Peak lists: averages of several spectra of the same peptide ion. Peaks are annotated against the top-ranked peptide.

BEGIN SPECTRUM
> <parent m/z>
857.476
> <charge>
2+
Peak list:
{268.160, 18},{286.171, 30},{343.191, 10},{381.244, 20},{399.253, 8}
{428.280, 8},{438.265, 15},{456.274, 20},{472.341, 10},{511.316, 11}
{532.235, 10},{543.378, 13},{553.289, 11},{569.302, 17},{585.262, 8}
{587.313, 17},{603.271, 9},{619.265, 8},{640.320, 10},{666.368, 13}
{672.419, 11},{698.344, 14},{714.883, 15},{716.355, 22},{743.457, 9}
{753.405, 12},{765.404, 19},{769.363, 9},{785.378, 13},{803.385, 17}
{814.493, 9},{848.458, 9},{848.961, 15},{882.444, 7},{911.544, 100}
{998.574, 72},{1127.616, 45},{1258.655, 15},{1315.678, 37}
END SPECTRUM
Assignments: [(268.16, "b3-H2O"), (286.17, "b3"), (381.24, "b4-H2O"), (399.25, "b4"), (428.28, "a5"), (438.27, "b5-H2O"), (456.27, "b5"), (472.34, "y4"), (543.38, "y5"), (553.29, "internal PAAEAL"), (569.30, "b6-H2O"), (587.31, "b6"), (672.42, "y6"), (698.34, "b7-H2O"), (714.88, "y14 2+"), (716.36, "b7"), (743.46, "y7"), (765.40, "y15 2+"), (785.38, "b8-H2O"), (803.39, "b8"), (814.49, "y8"), (848.46, "precursor-H2O 2+"), (848.96, "precursor-H2O 2+ 13C"), (911.54, "y9"), (998.57, "y10"), (1127.62, "y11"), (1258.66, "y12"), (1315.68, "y13")]
Ranking:
  ALTLGMESPAAEALIVK (confidence 99%)
Chemical formula: C76H132N18O24S
Bond coverage: 12 of 16

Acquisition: The sample under study is from Zea mays. Fragmentation = CID.